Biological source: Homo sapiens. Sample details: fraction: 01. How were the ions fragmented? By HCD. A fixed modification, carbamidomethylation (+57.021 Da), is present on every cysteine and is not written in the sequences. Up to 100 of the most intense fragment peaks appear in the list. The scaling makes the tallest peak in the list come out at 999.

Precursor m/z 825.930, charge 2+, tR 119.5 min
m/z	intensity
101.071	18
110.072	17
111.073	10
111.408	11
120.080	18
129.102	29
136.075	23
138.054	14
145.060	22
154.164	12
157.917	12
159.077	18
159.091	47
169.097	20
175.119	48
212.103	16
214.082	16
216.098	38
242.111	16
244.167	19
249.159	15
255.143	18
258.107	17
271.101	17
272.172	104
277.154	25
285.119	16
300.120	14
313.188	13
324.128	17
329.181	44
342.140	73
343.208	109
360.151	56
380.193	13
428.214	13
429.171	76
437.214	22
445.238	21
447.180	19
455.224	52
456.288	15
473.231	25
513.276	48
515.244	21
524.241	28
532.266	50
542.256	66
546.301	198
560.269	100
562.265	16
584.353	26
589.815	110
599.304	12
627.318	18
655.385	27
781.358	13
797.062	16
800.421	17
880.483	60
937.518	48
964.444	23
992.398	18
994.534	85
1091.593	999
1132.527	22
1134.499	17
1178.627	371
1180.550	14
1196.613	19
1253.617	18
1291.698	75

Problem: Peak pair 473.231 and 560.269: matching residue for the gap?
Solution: A residue mass of 87.032, that of serine (S), matches the observed gap of 87.038.

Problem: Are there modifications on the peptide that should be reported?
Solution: The answer is no.

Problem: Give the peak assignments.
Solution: {"175.119": "y(1)+", "272.172": "y(2)+", "343.208": "y(3)+", "456.288": "y(4)+", "584.353": "y(5)+", "655.385": "y(6)+", "880.483": "y(8)+", "937.518": "y(9)+", "994.534": "y(10)+", "1091.593": "y(11)+", "546.301": "y(11)++", "1178.627": "y(12)+", "589.815": "y(12)++", "1291.698": "y(13)+", "145.060": "b(2)+", "360.151": "b(5)+", "473.231": "b(6)+", "560.269": "b(7)+", "255.143": "y(2)-NH3+", "214.082": "b(3)-H2O+", "271.101": "b(4)-H2O+", "342.140": "b(5)-H2O+", "455.224": "b(6)-H2O+", "542.256": "b(7)-H2O+", "445.238": "a(6)+", "169.097": "internal AP", "212.103": "internal PGG", "216.098": "internal SGA", "242.111": "internal SPG", "313.188": "internal AQI", "329.181": "internal SGAL", "437.214": "internal PGGPQ", "101.071": "imm(Q)"}

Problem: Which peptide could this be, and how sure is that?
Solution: GSSGALSPGGPQAQIAPR (confidence 0.99)

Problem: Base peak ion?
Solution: For m/z 1091.593, the assignment is y(11)+: the last 11 residues (PGGPQAQIAPR), charge 1+.

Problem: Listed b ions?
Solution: b2, b5, b6 and b7.